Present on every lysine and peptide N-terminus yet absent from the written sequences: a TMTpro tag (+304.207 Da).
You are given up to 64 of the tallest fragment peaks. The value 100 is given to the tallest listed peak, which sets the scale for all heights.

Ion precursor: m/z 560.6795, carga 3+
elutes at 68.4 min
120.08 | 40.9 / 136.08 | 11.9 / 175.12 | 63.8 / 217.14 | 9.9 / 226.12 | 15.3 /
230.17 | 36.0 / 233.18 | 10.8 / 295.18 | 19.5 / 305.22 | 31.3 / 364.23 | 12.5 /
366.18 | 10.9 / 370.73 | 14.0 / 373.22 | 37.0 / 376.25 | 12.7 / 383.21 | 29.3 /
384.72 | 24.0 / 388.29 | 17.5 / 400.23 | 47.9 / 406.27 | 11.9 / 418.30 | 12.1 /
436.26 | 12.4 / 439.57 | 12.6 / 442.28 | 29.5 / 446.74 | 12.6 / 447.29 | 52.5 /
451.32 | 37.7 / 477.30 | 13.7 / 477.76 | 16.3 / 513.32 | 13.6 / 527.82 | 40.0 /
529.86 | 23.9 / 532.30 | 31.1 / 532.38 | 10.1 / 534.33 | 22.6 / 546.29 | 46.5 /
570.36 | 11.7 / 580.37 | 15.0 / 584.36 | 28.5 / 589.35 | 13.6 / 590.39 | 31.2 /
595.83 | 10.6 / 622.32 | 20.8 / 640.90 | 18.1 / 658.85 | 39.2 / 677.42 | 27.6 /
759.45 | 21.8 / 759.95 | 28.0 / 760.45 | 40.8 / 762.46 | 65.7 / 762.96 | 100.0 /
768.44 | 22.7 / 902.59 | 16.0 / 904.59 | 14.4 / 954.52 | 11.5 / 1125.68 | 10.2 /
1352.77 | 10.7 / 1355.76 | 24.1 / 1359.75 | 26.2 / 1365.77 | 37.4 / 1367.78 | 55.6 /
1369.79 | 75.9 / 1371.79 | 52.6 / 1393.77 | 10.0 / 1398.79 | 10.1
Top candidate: MADKILPQR
Confidence: confident
Other candidates: none close
Theoretical neutral mass: 1679.0049 Da
Precursor mass error: +7.0 ppm
Bond coverage: 6 of 8
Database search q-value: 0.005
Neutral mass: 1679.017 Da
Residues whose order the peaks leave open: A2-D3, P7-Q8
Ion assignments:
y1: 175.12
y3: 400.23
b4(2+): 527.82
intact tag: 305.22
y3-NH3: 383.21
b5(2+): 584.36
y6(2+): 529.86
b3: 622.32
b6(2+): 640.90
y4: 513.32
b1: 436.26

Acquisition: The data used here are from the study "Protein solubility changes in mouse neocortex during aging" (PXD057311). The sample originates from Mus musculus. Sample details: run type: fraction series; material: neocortex; fraction: basic pH fraction 20. Proteins were proteolysed with trypsin. The peptide ions were fragmented by HCD; the mass spectrometer was Orbitrap Exploris 480.